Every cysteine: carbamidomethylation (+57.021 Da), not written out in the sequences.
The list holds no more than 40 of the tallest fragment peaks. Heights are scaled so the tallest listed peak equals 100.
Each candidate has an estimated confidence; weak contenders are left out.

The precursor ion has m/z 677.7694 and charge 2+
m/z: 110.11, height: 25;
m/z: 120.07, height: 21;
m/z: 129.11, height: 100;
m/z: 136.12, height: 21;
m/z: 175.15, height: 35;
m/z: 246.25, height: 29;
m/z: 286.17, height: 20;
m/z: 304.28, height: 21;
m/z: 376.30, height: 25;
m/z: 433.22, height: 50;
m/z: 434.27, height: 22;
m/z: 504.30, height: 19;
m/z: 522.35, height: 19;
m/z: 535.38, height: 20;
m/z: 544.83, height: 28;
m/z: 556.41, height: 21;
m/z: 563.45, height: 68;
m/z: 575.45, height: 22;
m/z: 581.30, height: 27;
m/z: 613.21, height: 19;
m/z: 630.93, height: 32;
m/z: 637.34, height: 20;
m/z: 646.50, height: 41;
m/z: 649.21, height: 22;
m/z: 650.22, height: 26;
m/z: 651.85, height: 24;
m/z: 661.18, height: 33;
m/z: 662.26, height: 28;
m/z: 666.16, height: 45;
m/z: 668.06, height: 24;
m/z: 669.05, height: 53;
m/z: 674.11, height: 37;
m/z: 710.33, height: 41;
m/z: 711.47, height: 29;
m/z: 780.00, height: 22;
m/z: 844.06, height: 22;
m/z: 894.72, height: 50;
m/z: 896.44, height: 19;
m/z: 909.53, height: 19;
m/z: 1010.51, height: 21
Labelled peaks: 563.45 -> y10(2+); 669.05 -> precursor-18(2+); 710.33 -> y6; 175.15 -> y1; 581.30 -> y5; 649.21 -> y12(2+); 1010.51 -> y9; 896.44 -> y7
Match: GGDDGGWEM[Oxidation]ATSR, 0.99
Elemental formula: C53H79N17O23S
Theoretical neutral mass: 1353.5255 Da
Precursor mass error: -1.0 ppm
Share of listed intensity explained: 23%
Backbone bonds with an ion: 7 of 12
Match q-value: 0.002
From protein: MIF4G domain-containing protein (TGME49_269180, S8GIM9)
Organism: Toxoplasma gondii
Observed mass: 1353.524 Da
Order not shown by the fragments: G2-D3, M9-S12

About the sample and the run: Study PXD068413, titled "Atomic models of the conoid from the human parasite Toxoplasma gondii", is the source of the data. Species of origin: Toxoplasma gondii. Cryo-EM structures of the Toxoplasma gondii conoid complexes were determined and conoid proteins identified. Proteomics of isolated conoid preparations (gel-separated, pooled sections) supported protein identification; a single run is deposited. Peptides were produced with trypsin as the protease. The mass spectrometer used for acquisition was Orbitrap Eclipse. Fragment m/z values are accurate only to about 0.5.